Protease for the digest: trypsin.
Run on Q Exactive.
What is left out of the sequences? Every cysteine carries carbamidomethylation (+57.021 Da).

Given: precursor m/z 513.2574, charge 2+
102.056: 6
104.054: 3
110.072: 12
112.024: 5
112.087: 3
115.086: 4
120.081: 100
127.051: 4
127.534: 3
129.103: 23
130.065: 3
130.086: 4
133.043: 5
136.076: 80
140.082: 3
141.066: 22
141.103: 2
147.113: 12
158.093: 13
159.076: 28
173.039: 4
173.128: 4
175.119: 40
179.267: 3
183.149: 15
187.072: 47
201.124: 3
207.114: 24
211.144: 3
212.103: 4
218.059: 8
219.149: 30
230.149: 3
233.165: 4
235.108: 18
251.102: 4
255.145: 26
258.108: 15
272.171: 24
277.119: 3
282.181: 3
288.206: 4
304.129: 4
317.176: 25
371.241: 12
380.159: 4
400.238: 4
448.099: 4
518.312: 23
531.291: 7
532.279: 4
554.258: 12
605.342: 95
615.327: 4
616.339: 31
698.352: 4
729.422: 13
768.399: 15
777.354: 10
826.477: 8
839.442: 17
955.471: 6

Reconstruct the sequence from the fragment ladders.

The precursor sits at m/z 513.2574 with charge 2+, so the neutral mass is 1024.500 Da.

Start at 19.018 (water plus a proton) and follow the y series from the C-terminus:
y1 175.119: +156.101 = R
y2 272.171: +97.052 = P
y3 371.241: +99.070 = V
y4 518.312: +147.071 = F
y5 605.342: +87.030 = S
y6 768.399: +163.057 = Y
y7 839.442: +71.043 = A
From the last y ion up to MH+: 186.07 = a gap (could be W, or A + D, or E + G, in either order)

b ladder, starting at 1.007 for a proton, read from the N-terminus:
b? 187.072: +186.065 = a gap (could be W, or A + D, or E + G, in either order)
b? 258.108: +71.036 = A

Reading, N- to C-terminus: [186.065]AYSFVPR (unresolved stretches are given as masses).

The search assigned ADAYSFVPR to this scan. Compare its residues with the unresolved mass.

- AD: calculated 186.064, observed 186.065
Peptide mass: 1024.498 Da (calculated).

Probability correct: 0.99
Marked peaks: imm R-NH3 = 112.087, imm F = 120.081, imm Y = 136.076, y1-NH3 = 158.093, a2 = 159.076, y1 = 175.119, b2 = 187.072, int(AY-CO) = 207.114, int(AY) = 235.108, int(YS) = 251.102, y2-NH3 = 255.145, b3 = 258.108, y2 = 272.171, y3 = 371.241, y4 = 518.312, y5 = 605.342, y6 = 768.399, y7 = 839.442